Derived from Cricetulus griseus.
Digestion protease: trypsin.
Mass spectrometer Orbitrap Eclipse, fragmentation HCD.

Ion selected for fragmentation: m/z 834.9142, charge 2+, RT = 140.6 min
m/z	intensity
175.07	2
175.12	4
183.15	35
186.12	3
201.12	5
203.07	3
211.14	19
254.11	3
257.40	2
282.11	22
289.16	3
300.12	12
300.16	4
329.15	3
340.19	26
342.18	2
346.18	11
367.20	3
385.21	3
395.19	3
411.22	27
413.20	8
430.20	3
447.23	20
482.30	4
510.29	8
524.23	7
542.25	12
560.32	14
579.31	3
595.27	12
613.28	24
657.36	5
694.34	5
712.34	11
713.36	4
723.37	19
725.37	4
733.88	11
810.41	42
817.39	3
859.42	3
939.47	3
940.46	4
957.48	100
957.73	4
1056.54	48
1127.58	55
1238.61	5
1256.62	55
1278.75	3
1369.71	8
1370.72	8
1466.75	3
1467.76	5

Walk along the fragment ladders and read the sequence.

Neutral mass 1667.814 Da (precursor m/z 834.9142, 2+).

y fragments, read from the C-terminus, starting with one water and one proton (19.018):
y1 175.12: +156.10 = R
y2 289.16: +114.04 = N
y3 346.18: +57.02 = G
y4 447.23: +101.05 = T
y5 560.32: +113.09 = L/I
y6 723.37: +163.05 = Y
y7 810.41: +87.04 = S
y8 957.48: +147.07 = F
y9 1056.54: +99.06 = V
y10 1127.58: +71.04 = A
y11 1256.62: +129.04 = E
y12 1369.71: +113.09 = L/I
y13 1466.75: +97.04 = P
Subtracting the last y ion from MH+: 202.07 = a gap (could be A + M, or D + S, in either order)

For the b series, read from the N-terminus and start from a proton (1.007):
b2 203.07: +202.06 = a gap (could be A + M, or D + S, in either order)
b3 300.12: +97.05 = P
b4 413.20: +113.08 = L/I
b5 542.25: +129.05 = E
b6 613.28: +71.03 = A
b7 712.34: +99.06 = V
b8 859.42: +147.08 = F

That gives <gap 202.06>PLEAVFSYLTGNR; these steps do not settle the rest. L = Leu or Ile.

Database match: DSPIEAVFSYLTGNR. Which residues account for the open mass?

Gap 202.06 -> DS (202.059)
The whole peptide comes to 1667.816 Da, against 1667.814 measured.

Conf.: 99%
Peak annotations: 175.12 y1+, 289.16 y2+, 346.18 y3+, 447.23 y4+, 560.32 y5+, 723.37 y6+, 810.41 y7+, 957.48 y8+, 1056.54 y9+, 1127.58 y10+, 1256.62 y11+, 1369.71 y12+, 1466.75 y13+, 733.88 y13++, 203.07 b2+, 300.12 b3+, 413.20 b4+, 542.25 b5+, 613.28 b6+, 712.34 b7+, 859.42 b8+, 430.20 y4-NH3+, 939.47 y8-H2O+, 940.46 y8-NH3+, 1238.61 y11-H2O+, 725.37 y13-NH3++, 282.11 b3-H2O+, 395.19 b4-H2O+, 524.23 b5-H2O+, 595.27 b6-H2O+, 694.34 b7-H2O+, 175.07 a2+, 385.21 a4+, 183.15 internal-PI-CO, 211.14 internal-PI, 300.16 internal-EAV, 340.19 internal-PIE, 411.22 internal-PIEA, 510.29 internal-PIEAV, 657.36 internal-PIEAVF, 1370.72 y12+ iso1, 1467.76 y13+ iso1